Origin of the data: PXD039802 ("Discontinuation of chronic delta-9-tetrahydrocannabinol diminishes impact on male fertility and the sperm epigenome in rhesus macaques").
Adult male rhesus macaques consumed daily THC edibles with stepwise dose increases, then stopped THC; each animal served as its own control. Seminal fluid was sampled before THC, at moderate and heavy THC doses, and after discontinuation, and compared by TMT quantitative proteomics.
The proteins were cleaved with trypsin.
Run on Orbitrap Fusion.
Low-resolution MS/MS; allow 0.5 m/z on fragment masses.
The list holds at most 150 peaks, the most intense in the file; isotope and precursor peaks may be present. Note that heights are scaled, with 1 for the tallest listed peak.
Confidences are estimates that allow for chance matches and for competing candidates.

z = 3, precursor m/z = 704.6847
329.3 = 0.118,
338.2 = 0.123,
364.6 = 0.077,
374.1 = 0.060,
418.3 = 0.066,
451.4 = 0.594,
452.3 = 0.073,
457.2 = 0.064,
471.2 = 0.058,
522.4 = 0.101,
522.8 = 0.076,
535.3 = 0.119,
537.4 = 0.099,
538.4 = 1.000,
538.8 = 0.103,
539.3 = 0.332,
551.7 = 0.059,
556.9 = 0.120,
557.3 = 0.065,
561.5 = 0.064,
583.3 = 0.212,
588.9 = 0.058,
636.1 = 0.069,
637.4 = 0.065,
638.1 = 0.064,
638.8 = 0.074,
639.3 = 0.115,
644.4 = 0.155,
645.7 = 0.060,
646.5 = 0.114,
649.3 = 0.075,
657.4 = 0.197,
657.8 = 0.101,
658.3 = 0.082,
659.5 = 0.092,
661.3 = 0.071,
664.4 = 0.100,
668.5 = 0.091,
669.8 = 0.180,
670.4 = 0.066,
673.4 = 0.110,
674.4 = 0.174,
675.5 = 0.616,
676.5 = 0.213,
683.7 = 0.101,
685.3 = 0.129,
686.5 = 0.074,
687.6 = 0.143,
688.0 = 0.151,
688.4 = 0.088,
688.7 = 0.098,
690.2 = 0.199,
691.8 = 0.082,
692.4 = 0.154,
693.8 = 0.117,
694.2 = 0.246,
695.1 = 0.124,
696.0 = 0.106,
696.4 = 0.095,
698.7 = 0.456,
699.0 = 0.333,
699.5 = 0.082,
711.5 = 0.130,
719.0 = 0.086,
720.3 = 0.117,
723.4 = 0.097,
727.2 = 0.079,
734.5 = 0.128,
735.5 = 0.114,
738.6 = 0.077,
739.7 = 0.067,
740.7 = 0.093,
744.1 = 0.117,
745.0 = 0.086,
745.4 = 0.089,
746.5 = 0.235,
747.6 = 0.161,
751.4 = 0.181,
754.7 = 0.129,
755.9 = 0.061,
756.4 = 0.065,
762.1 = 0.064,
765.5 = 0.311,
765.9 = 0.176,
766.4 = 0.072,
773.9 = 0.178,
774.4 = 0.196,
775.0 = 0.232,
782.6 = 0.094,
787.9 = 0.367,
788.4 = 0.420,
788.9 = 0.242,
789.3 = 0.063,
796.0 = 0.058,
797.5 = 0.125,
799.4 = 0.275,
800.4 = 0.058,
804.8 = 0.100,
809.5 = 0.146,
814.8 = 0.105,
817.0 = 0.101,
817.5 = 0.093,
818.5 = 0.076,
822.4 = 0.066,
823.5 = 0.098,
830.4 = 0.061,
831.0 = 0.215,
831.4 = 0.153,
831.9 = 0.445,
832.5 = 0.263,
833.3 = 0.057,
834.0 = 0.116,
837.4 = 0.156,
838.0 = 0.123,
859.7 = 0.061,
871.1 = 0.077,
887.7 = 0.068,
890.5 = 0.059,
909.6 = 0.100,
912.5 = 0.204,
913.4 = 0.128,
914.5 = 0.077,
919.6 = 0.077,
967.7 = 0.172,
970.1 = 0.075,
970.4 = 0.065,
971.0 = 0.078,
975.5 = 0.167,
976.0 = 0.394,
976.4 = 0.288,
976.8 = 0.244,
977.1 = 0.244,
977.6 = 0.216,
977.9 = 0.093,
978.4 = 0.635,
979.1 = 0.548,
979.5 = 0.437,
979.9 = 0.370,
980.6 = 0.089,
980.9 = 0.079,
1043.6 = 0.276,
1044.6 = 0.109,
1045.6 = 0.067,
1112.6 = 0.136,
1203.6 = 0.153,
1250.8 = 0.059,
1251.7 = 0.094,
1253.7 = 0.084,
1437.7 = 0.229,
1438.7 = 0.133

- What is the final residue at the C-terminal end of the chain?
  That is lysine (K).

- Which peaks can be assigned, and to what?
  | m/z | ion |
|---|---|
| 451.4 | y(1)+ +K[TMTpro] |
| 538.4 | y(2)+ +S |
| 675.5 | y(3)+ +H |
| 746.5 | y(4)+ +A |
| 909.6 | y(5)+ +Y |
| 535.3 | y(6)++ +C[Carbamidomethyl] |
| 765.5 | y(10)++ |
| 583.3 | b(2)+ +[TMTpro]-YD |
| 670.4 | b(3)+ +S |
| 799.4 | b(4)+ +E |
| 912.5 | b(5)+ +L |
| 1043.6 | b(6)+ +M |
| 522.4 | b(6)++ |
| 1203.6 | b(7)+ +C[Carbamidomethyl] |
| 1437.7 | b(9)+ +YA |
| 787.9 | b(10)++ +H |
| 831.9 | b(11)++ +S |
| 756.4 | y(10)-H2O++ |
| 698.7 | parent-H2O+++ |
| 452.3 | y(1)+ isotope |
| 676.5 | y(3)+ isotope |
| 800.4 | b(4)+ isotope |
| 913.4 | b(5)+ isotope |
| 1044.6 | b(6)+ isotope |
| 1438.7 | b(9)+ isotope |

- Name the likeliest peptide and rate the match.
  [TMTpro]-YDSELMC[Carbamidomethyl]YAHSK[TMTpro]
Est. probability: 0.99

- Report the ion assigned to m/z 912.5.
  The peak at m/z 912.5 belongs to b(5)+, i.e. the first 5 residues (YDSEL), charge 1+.